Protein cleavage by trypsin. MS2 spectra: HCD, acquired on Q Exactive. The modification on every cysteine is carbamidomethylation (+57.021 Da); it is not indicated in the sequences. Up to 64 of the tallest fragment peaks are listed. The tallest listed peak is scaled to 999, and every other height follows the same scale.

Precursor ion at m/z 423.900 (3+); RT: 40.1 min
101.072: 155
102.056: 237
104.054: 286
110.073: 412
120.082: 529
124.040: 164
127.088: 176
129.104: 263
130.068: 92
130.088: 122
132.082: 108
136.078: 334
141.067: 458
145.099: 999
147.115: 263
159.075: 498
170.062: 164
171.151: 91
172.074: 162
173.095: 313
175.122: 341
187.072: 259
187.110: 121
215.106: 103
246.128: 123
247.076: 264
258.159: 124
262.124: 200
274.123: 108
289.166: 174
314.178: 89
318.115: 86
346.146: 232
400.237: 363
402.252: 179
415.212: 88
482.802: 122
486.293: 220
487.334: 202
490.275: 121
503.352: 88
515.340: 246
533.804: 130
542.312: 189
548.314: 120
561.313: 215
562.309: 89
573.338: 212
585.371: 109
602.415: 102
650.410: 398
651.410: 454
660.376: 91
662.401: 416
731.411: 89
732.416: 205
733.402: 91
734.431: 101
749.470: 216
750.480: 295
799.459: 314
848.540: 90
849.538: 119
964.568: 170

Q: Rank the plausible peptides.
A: GENGIHFLLNR 99%

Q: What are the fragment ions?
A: 102.056 Imm-E; 110.073 Imm-H; 120.082 Imm-F; 159.075 a2; 175.122 y1; 187.072 b2; 289.166 y2; 400.237 y6++; 402.252 y3; 515.340 y4; 533.804 y9-NH3++; 542.312 y9++; 662.401 y5; 799.459 y6

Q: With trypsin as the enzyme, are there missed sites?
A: Zero missed sites.

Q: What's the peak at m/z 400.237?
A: m/z 400.237 = y6++; the last 6 residues (HFLLNR), charge 2+.

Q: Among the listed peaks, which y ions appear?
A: y1, y2, y3, y4, y5, y6 and y9.